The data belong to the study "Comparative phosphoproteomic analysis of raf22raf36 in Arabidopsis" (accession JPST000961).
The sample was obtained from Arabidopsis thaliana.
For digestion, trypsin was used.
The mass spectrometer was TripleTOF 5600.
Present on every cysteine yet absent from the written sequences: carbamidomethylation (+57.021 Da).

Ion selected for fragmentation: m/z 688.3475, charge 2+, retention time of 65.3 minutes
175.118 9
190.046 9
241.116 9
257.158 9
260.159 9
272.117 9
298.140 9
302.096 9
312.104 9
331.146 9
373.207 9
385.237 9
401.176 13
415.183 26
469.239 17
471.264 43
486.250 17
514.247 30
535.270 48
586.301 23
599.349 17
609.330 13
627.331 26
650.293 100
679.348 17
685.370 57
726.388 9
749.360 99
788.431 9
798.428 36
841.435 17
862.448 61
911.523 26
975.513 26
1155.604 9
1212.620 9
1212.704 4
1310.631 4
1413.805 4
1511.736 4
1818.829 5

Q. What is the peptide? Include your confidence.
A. VGDELLVDGGM[+15.9949]VR (0.99)

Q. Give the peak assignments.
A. 175.118 [y(1)] | 535.270 [y(5)] | 650.293 [y(6)] | 749.360 [y(7)] | 862.448 [y(8)] | 975.513 [y(9)] | 514.247 [b(5)] | 627.331 [b(6)] | 841.435 [b(8)] | 257.158 [y(2)-17] | 471.264 [y(5)-64] | 911.523 [y(9)-64] | 1155.604 [y(11)-64] | 1212.620 [y(12)-64] | 609.330 [b(6)-18] | 679.348 [precursor-18(2+)] | 302.096 [internal GDE] | 415.183 [internal GDEL]